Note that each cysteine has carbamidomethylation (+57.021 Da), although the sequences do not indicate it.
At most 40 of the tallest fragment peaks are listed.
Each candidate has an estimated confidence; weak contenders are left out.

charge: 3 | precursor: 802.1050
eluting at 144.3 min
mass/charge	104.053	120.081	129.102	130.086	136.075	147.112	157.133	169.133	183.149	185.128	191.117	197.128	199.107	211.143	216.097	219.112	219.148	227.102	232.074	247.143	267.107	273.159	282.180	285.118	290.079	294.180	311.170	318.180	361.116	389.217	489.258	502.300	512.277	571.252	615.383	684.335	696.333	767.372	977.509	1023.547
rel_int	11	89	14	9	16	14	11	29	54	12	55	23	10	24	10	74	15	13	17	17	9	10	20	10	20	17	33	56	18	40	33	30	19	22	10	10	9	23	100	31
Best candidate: AFVAIITNPVNSTVPIACEIFK
Conf.: fairly confident
Also possible: none
Mods: only the fixed ones; Molecular formula: C111H178N26O31S; Calculated monoisotopic mass: 2403.2872 Da; Mass error: +2.5 ppm; Intensity explained: 88%; From protein: Malate dehydrogenase (bma-mdh-2, A0A0H5SP26); Position in protein: 177-198; Organism: Brugia malayi; Measured neutral mass: 2403.293 Da; Stretches of unproven order: A1-F2, T7-V14, P15-I16, C18-I20
Peak labels:
977.509	y8
120.081	Imm-F
219.112	b2
318.180	b3
191.117	a2
183.149	int PI-CO
389.217	b4
489.258	y8++
311.170	int NPV
502.300	b5
169.133	int PV-CO
211.143	int PI
197.128	int PV
767.372	y6
571.252	int PIACE
290.079	int CE
282.180	int PIA
361.116	int ACE
294.180	y2
232.074	int AC
247.143	int FV
219.148	int FV-CO
129.102	y1-H2O
147.112	y1
185.128	int AI
157.133	int AI-CO
216.097	int TN
615.383	b6
684.335	int PIACEI
130.086	y1-NH3
696.333	y5

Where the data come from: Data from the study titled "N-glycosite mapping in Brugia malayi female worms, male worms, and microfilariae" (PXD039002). The biological source of the sample is Brugia malayi. Experimental condition: material: microfilariae; time: microfilariae; treatment: PNGase F deglycosylation in 18O water; extract: total tryptic peptides (no enrichment). Peptides were generated by digestion with trypsin. Recorded with HCD fragmentation (instrument: Q Exactive).